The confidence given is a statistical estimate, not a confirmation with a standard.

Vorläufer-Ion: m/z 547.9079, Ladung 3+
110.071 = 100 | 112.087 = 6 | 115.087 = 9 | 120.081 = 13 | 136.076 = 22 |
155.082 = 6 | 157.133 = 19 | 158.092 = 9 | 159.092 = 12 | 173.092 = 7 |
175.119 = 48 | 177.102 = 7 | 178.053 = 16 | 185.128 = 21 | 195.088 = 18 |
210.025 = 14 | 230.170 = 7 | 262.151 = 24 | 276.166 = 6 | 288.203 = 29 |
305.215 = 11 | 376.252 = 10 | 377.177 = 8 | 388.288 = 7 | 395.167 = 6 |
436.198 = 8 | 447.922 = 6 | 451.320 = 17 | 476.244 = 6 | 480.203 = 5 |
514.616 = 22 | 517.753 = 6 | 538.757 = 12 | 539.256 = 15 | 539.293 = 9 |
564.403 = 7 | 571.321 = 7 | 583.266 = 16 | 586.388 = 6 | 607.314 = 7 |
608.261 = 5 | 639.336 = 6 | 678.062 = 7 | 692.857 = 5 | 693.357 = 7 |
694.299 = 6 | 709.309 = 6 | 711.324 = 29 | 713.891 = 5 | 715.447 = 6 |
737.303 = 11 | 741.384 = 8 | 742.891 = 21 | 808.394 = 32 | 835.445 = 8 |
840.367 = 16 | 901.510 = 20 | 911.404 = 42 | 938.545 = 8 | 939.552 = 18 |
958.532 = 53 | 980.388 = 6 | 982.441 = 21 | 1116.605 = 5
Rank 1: RYC(cam)AGEENWVDSR (0.99)
Theoretical neutral mass: 1640.7002 Da
Mass error: +1.0 ppm
Bonds covered: 8 of 12
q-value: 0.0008
Measured neutral mass: 1640.702 Da
Residues whose order the peaks leave open: R1-C3, A4-G5, E7-N8
Peak assignments: 112.087: R-NH3 immonium; 136.076: Y immonium; 158.092: y1-NH3; 159.092: W immonium; 175.119: y1; 262.151: y2; 377.177: y3; 476.244: y4; 480.203: b3; 608.261: b5; 709.309: a6; 737.303: b6; 980.388: b8

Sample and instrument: The study's record names Acyrthosiphon pisum and Mus musculus. Experimental condition: material: tissue membrane protein fraction (pooled TMT mix of six tissues); tmt channels: kidney, heart, brain, liver, brown adipose tissue, white adipose tissue (2 replicates each), tissue mixture; extract: SDC-ACE enriched de-palmitoylated peptides; method: TMTpro labelling, high pH RP fractionation, Orbitrap Exploris 480, HCD; fraction: high pH fraction 04. Enzymatic digestion was performed using trypsin. Fragmentation used: HCD.